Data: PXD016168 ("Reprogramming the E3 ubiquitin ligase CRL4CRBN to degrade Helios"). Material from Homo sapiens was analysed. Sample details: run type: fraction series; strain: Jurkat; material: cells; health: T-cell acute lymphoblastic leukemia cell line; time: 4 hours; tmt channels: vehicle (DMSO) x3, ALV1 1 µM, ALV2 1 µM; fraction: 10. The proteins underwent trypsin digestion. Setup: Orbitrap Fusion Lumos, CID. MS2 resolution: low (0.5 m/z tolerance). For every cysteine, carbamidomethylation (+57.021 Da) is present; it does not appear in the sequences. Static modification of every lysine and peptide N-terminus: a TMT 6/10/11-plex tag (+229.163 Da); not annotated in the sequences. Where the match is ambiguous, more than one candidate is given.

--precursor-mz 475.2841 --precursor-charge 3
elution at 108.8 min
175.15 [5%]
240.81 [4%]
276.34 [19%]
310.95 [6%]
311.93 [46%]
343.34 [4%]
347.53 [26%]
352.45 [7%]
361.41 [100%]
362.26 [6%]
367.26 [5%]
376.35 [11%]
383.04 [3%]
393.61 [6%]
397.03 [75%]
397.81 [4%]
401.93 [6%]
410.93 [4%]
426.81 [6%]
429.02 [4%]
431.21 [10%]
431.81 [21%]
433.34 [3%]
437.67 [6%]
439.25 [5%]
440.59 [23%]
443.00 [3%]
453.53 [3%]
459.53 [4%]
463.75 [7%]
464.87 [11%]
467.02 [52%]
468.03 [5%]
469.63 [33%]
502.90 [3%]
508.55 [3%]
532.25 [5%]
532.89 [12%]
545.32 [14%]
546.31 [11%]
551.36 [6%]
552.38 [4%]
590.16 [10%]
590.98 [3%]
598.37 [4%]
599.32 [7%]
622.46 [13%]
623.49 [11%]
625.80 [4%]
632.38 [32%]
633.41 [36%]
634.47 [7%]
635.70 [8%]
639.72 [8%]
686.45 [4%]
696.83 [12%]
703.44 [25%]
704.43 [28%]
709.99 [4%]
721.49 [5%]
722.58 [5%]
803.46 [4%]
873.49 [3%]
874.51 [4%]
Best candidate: HLAAVASALWR - 99%
Modifications: only the fixed ones | Formula: C63[13C]4H107N18[15N]O15 | Error: +0.4 ppm | Intensity explained: 58% | Cleavages seen: 7 of 10 | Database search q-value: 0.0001 | Protein's organism: Homo sapiens | Observed mass: 1422.830 Da | Residues whose order the peaks leave open: L2-A3, A8-W10
Fragment assignments: 175.15 is y1 | 276.34 is b3^2 | 311.93 is b4^2 | 361.41 is b5^2 | 367.26 is b1 | 397.03 is b6^2 | 401.93 is y7^2 | 431.21 is b7-18^2 | 440.59 is b7^2 | 467.02 is b8-18^2 | 469.63 is parent-18^3 | 545.32 is y4 | 551.36 is b3 | 622.46 is b4 | 632.38 is y5 | 686.45 is y6-17 | 703.44 is y6 | 721.49 is b5 | 873.49 is y8